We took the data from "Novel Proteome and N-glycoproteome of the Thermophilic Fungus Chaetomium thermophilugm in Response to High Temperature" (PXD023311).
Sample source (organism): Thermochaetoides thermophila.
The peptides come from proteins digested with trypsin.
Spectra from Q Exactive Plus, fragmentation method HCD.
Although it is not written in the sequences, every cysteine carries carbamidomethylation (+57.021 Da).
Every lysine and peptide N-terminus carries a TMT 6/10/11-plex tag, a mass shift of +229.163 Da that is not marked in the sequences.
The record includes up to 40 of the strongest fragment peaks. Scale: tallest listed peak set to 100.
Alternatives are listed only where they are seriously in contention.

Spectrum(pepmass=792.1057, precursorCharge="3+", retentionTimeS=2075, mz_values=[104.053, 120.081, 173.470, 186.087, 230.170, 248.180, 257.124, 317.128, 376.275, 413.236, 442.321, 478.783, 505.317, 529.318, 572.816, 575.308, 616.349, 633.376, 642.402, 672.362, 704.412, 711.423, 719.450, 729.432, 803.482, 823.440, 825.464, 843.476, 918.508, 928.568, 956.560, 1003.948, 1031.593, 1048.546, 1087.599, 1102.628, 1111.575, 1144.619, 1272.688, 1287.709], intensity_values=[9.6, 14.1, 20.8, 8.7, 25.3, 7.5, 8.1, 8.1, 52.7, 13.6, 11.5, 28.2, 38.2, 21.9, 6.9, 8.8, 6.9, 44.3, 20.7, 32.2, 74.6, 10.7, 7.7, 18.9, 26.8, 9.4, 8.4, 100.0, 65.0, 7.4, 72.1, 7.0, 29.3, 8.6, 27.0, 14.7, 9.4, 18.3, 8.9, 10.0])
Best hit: ALDISNLMGQAIDVAQEK, probability 99%
Calculated monoisotopic mass: 2373.2979 Da | Precursor mass error: -1.1 ppm | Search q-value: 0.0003 | From protein: Vacuolar protein sorting-associated protein 54 (CTHT_0028560, G0S7R6) | Protein's organism: Chaetomium thermophilum | Residues the ladder does not order: A1-D3
Labelled peaks:
immonium M: 104.053
internal GQ: 186.087
whole tag: 230.170
internal GQA: 257.124
internal MGQ: 317.128
y1+: 376.275
y2+: 505.317
b3+: 529.318
y3-NH3+: 616.349
y3+: 633.376
b4+: 642.402
y4+: 704.412
b5-H2O+: 711.423
b5+: 729.432
y5+: 803.482
y13++: 823.440
b6-H2O+: 825.464
b6+: 843.476
y6+: 918.508
a7+: 928.568
b7+: 956.560
y7+: 1031.593
b8+: 1087.599
y8+: 1102.628
b9+: 1144.619
b10+: 1272.688
y10+: 1287.709